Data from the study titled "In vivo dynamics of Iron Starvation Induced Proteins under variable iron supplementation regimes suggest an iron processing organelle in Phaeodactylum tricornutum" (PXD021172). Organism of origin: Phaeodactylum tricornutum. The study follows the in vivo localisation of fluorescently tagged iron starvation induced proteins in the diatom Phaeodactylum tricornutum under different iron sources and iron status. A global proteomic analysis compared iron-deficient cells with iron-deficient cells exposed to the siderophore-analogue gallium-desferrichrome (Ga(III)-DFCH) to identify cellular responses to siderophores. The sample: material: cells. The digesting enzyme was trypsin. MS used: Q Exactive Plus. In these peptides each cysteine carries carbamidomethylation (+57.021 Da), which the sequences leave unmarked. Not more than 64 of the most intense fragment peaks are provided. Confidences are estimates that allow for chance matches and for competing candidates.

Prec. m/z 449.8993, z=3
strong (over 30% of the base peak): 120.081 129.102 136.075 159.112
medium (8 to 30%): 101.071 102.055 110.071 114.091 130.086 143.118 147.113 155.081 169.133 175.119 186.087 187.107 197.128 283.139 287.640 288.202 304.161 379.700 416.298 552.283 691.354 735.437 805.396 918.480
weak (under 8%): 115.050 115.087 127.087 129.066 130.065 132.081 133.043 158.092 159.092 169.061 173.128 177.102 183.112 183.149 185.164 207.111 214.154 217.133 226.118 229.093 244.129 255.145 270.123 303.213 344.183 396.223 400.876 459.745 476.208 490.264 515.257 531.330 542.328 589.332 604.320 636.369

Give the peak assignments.
Q immonium at 101.071; F immonium at 120.081; y1-H2O at 129.102; y1-NH3 at 130.086; C(cam) immonium at 133.043; y1 at 147.113; a2 at 217.133; int PGQ at 283.139; y2 at 303.213; int PGQL at 396.223; y10+++ at 400.876; y3 at 416.298; y7++ at 459.745; y8-NH3++ at 515.257; y9++ at 552.283; y5 at 691.354; y6 at 805.396; y7 at 918.480

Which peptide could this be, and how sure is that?
FPGQLNCDLRK - 99%